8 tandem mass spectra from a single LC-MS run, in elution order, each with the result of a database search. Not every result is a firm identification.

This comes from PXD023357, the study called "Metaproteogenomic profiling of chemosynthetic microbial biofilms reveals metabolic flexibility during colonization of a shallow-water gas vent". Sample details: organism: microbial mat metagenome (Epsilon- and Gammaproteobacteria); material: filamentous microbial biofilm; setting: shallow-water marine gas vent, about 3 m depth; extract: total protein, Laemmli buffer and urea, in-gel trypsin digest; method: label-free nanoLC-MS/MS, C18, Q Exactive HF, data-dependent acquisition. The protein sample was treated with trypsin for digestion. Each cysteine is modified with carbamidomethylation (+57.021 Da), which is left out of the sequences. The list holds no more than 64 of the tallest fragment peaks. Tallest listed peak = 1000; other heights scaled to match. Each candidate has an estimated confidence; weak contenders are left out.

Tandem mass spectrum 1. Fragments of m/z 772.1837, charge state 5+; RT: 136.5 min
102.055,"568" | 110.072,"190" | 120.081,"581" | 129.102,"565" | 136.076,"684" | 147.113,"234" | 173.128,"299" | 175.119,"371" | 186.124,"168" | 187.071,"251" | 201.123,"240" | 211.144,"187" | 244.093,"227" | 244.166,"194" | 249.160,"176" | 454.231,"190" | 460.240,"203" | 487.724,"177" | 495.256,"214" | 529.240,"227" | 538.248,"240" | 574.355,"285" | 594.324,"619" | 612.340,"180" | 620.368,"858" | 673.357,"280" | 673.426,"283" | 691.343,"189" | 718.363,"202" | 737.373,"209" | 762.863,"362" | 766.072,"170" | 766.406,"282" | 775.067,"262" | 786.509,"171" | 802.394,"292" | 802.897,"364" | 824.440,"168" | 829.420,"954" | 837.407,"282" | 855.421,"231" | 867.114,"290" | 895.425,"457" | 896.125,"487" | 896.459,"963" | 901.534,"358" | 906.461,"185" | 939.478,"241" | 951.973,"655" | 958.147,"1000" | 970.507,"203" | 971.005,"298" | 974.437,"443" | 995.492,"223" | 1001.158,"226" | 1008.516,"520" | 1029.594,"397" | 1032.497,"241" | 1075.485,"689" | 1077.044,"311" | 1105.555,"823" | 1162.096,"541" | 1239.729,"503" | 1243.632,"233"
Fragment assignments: 175.119 (y1 +R), 673.357 (y11 2+), 802.394 (y13 2+ +EE), 895.425 (y15 2+ +AD), 951.973 (y16 2+ +L), 1008.516 (y17 2+ +L), 1077.044 (y18 2+ +H), 718.363 (y18 3+), 1105.555 (y19 2+ +G), 737.373 (y19 3+), 1162.096 (y20 2+ +L), 775.067 (y20 3+), 1243.632 (y21 2+ +Y), 829.420 (y21 3+), 867.114 (y22 3+ +L), 896.125 (y23 3+ +S), 958.147 (y25 3+ +GE), 1001.158 (y26 3+ +E), 187.071 (b2 +EG), 612.340 (b6), 855.421 (b8 +NE), 495.256 (b5-H2O), 594.324 (b6-H2O), 837.407 (b8-H2O), 102.055 (a1), 173.128 (TV-CO internal), 186.124 (GK internal), 201.123 (TV internal), 244.093 (NE internal), 110.072 (imm H), 136.076 (imm Y), 802.897 (y13 2+ iso1), 896.459 (y23 3+ iso1)
Assignment: EGKPTVNEEGESLYLGHLLADEELRN[+0.9840]SLSEEQIR picked at isotope +1
Confidence in the match: 0.70
Other possibilities: EGKPTVNEEGESLYLGHLLADEELRNSLSEEQ[+0.9840]IR picked at isotope +1, probability 0.15

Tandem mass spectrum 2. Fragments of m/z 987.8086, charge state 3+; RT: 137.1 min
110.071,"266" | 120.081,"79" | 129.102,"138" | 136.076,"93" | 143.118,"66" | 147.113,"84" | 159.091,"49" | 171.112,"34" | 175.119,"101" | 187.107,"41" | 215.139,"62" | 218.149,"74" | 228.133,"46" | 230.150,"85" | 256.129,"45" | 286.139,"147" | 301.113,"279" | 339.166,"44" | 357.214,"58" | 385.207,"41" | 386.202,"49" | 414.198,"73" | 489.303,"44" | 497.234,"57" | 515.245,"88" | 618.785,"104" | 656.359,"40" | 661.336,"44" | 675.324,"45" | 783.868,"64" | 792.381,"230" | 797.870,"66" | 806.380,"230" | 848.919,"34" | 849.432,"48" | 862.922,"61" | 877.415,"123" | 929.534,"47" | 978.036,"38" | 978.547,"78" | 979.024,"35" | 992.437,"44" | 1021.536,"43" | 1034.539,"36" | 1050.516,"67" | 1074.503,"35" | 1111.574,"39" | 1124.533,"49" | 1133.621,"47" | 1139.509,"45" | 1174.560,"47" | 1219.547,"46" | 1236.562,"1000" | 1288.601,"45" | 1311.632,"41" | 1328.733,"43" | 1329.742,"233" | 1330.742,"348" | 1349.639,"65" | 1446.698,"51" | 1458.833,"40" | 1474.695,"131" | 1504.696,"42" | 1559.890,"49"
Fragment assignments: 175.119 (y1 +R), 661.336 (y5), 877.415 (y7 +SE), 992.437 (y8 +D), 1139.509 (y9 +F), 1236.562 (y10 +P), 618.785 (y10 2+), 1349.639 (y11 +I), 675.324 (y11 2+), 1124.533 (y18 2+), 1288.601 (y21 2+ +NDV), 171.112 (b2 +GL), 286.139 (b3 +D), 385.207 (b4 +V), 1050.516 (b10), 1311.632 (b12 +FN), 1474.695 (b13 +Y), 806.380 (b14 2+ +H), 862.922 (b15 2+ +I), 797.870 (b14-NH3 2+), 143.118 (a2), 357.214 (a4), 1446.698 (a13), 110.071 (imm H), 120.081 (imm F), 136.076 (imm Y)
Assignment: GLDVNDVTHVFNYHIPFDSESYVHR picked at isotope +1
Confidence in the match: 0.99
Other possibilities: -
Calculated mass: 2959.3889 Da
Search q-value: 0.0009

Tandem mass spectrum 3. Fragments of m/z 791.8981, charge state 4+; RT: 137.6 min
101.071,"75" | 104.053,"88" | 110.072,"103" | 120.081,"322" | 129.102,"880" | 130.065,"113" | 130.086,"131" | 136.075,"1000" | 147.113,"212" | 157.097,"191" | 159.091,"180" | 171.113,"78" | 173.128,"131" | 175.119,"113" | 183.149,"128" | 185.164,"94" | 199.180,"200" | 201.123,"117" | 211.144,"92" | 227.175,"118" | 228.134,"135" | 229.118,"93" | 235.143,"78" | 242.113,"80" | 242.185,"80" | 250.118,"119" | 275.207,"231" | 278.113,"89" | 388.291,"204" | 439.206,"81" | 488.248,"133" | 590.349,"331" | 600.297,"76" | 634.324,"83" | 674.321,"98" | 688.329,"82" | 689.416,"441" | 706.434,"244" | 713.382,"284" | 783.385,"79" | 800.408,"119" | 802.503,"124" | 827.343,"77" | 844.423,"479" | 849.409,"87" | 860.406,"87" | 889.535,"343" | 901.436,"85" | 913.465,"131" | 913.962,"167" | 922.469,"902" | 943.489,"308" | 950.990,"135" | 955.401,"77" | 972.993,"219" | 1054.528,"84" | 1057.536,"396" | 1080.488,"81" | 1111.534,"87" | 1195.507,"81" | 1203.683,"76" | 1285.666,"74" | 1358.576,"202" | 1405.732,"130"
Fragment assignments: 147.113 (y1 +K), 275.207 (y2 +K), 388.291 (y3 +I), 590.349 (y5 +SD), 689.416 (y6 +V), 802.503 (y7 +I), 889.535 (y8 +S), 157.097 (b2 +GV), 228.134 (b3 +A), 130.086 (y1-NH3), 129.102 (a2), 171.113 (VA internal), 173.128 (SI-CO internal), 201.123 (SI internal), 229.118 (DI internal), 242.185 (IK internal), 250.118 (NY-CO internal), 278.113 (NY internal), 439.206 (PFGH internal), 101.071 (imm Q), 104.053 (imm M), 110.072 (imm H), 120.081 (imm F), 136.075 (imm Y), 159.091 (imm W)
Assignment: GVAEEDIMINYTPFGHADWQSIVSDIKK picked at isotope +1
Confidence in the match: 0.85
Other possibilities: -
Calculated mass: 3162.5332 Da
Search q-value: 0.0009

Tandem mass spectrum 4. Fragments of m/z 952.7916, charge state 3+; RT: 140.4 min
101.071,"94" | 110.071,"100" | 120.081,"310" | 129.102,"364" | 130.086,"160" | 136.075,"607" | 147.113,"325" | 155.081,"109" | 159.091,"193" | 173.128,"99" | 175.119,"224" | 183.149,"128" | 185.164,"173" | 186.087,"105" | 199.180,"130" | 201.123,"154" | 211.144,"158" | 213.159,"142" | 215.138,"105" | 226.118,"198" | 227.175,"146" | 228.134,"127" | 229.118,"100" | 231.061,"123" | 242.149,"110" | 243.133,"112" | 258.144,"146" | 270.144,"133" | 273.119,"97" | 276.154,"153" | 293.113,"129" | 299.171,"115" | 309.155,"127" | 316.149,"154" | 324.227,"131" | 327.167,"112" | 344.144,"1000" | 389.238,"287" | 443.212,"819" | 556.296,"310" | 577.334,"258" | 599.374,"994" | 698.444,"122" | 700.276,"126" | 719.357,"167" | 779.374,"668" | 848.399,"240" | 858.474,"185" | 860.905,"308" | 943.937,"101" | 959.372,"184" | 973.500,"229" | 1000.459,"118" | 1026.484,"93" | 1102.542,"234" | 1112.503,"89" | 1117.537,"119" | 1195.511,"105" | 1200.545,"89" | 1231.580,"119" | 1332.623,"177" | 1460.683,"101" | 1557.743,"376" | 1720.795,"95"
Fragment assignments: 147.113 (y1 +K), 276.154 (y2 +E), 389.238 (y3 +L), 599.374 (y5 +PI), 698.444 (y6 +V), 858.474 (y7 +C), 973.500 (y8 +D), 1102.542 (y9 +E), 1231.580 (y10 +E), 1332.623 (y11 +T), 1460.683 (y13 +GA), 1557.743 (y14 +P), 779.374 (y14 2+), 1720.795 (y15 +Y), 860.905 (y15 2+), 231.061 (b2 +DD), 344.144 (b3 +I), 443.212 (b4 +V), 556.296 (b5 +I), 719.357 (b6 +Y), 848.399 (b7 +E), 129.102 (y1-H2O), 130.086 (y1-NH3), 258.144 (y2-H2O), 1117.537 (b10-H2O), 316.149 (a3), 155.081 (PG internal), 173.128 (TV-CO internal), 183.149 (PI-CO internal), 185.164 (IV-CO internal), 199.180 (IL-CO internal), 201.123 (TV internal), 211.144 (PI internal), 213.159 (IV internal), 215.138 (LE-CO internal), 226.118 (PGA internal), 227.175 (IL internal), 229.118 (DI internal), 243.133 (LE internal), 293.113 (YE internal), 324.227 (PIL internal), 327.167 (PGAT internal), 136.075 (imm Y)
Assignment: DDIVIYESTVYPGATEEDCVPILEK picked at isotope +1
Confidence in the match: 0.99
Other possibilities: -
Calculated mass: 2854.3470 Da
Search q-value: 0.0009

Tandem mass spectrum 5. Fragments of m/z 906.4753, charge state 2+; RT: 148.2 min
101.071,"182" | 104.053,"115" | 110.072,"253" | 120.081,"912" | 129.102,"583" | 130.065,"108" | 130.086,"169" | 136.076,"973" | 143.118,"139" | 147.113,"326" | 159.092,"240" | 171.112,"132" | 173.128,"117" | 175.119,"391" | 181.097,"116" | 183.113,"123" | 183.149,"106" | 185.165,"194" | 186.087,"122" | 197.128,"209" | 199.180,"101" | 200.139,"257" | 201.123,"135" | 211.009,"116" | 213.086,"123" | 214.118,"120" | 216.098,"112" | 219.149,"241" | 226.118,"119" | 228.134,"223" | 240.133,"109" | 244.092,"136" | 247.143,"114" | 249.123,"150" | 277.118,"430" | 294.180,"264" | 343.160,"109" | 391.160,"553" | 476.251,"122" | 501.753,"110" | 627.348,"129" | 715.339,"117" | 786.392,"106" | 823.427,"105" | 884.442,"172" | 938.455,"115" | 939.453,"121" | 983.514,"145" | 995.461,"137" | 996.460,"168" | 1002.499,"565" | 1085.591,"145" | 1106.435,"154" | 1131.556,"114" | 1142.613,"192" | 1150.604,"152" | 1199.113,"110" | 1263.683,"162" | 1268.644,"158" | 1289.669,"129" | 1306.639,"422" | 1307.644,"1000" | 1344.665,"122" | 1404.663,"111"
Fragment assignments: 147.113 (y1 +K), 294.180 (y2 +F), 627.348 (y5 +GYL), 884.442 (y8 +GAE), 983.514 (y9 +V), 1268.644 (y12 +GDI), 715.339 (b6), 1404.663 (b13), 129.102 (y1-H2O), 130.086 (y1-NH3), 228.134 (VGA internal), 120.081 (imm F), 136.076 (imm Y), 159.092 (imm W)
Assignment: KWDLGDIVGAEGYLFK picked at isotope +1
Confidence in the match: 0.90
Other possibilities: -
Calculated mass: 1809.9301 Da
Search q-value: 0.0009

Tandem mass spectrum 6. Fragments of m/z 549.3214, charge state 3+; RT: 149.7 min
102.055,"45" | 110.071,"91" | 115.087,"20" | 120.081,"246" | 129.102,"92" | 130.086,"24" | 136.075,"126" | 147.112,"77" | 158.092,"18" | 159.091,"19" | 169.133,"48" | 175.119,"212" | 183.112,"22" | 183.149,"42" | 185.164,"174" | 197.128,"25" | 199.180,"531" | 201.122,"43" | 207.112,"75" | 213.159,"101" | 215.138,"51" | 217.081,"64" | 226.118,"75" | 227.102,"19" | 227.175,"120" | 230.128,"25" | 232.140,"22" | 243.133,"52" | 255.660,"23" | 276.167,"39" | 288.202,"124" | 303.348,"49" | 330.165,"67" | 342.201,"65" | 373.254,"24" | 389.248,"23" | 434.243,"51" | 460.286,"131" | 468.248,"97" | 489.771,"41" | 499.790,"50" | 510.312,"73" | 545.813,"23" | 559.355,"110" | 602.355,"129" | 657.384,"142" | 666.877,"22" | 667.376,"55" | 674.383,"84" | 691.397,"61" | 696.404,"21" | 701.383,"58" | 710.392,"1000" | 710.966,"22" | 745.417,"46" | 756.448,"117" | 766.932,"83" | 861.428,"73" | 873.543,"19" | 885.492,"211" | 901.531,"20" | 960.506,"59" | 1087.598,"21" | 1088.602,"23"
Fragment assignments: no ion series assigned
Assignment: no reliable match

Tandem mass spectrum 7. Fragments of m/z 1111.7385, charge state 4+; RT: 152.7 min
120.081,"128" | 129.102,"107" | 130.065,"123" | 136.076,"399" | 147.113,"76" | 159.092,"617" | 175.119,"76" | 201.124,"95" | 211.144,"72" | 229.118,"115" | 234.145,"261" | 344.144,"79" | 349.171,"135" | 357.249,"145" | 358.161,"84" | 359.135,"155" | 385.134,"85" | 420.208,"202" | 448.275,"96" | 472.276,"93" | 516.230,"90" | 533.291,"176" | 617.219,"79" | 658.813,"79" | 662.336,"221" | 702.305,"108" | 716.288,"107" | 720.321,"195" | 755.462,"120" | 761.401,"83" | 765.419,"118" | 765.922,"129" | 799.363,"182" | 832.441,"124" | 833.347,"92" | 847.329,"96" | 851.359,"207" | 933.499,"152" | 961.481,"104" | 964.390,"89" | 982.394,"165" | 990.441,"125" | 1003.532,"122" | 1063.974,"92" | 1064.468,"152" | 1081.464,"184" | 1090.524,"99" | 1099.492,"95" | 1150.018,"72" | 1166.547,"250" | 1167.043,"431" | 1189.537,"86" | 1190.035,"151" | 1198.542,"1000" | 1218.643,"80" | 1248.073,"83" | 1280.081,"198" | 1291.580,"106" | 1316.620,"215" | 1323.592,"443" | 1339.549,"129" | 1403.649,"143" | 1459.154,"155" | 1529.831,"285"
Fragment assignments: 147.113 (y1 +K), 234.145 (y2 +S), 349.171 (y3 +D), 420.208 (y4 +A), 533.291 (y5 +L), 662.336 (y6 +E), 761.401 (y7 +V), 832.441 (y8 +A), 961.481 (y9 +E), 1090.524 (y10 +E), 1316.620 (y12 +PE), 658.813 (y12 2+), 1403.649 (y13 +S), 990.441 (y18 2+), 1063.974 (y19 2+ +F), 1099.492 (y20 2+ +A), 1150.018 (y21 2+ +T), 1198.542 (y22 2+ +P), 799.363 (y22 3+), 1280.081 (y23 2+ +Y), 1323.592 (y24 2+ +S), 1459.154 (y27 2+ +GDV), 229.118 (b2 +LD), 344.144 (b3 +D), 516.230 (b5 +TA), 720.321 (b7 +GF), 851.359 (b8 +M), 982.394 (b9 +M), 1081.464 (b10 +V), 1339.549 (b12 +EE), 129.102 (y1-H2O), 1166.547 (y22-CH4SO 2+), 1189.537 (y22-H2O 2+), 1190.035 (y22-NH3 2+), 1248.073 (y23-CH4SO 2+), 702.305 (b7-H2O), 833.347 (b8-H2O), 964.390 (b9-H2O), 201.124 (a2), 358.161 (VEE internal), 359.135 (WGD internal), 120.081 (imm F), 136.076 (imm Y), 159.092 (imm W), 1064.468 (y19 2+ iso1), 1167.043 (y22-CH4SO 2+ iso1)
Assignment: LDDTAGFMMVEEWGDVSYPTAFGM[+15.9949]EDKSPEEEAVELADSK picked at isotope +2
Confidence in the match: 0.99
Other possibilities: -
Calculated mass: 4440.9124 Da
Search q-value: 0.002

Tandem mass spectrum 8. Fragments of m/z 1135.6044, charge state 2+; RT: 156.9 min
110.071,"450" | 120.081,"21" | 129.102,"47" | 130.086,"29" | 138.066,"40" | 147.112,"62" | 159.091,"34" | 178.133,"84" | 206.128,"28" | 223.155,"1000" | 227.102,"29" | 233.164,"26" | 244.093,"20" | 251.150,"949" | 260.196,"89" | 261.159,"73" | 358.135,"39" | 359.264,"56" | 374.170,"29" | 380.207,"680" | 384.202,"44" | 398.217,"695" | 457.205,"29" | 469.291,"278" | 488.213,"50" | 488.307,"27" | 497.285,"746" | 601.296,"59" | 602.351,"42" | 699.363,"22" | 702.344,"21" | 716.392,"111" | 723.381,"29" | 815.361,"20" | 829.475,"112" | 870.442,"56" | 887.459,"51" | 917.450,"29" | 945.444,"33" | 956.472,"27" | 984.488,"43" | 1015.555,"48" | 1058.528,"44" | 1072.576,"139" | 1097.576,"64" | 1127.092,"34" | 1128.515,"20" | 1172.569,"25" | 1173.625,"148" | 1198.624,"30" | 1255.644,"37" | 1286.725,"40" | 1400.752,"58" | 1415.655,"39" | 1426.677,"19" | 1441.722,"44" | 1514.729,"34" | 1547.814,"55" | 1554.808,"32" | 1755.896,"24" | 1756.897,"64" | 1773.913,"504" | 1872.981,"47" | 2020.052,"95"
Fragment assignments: no ion series assigned
Assignment: unassigned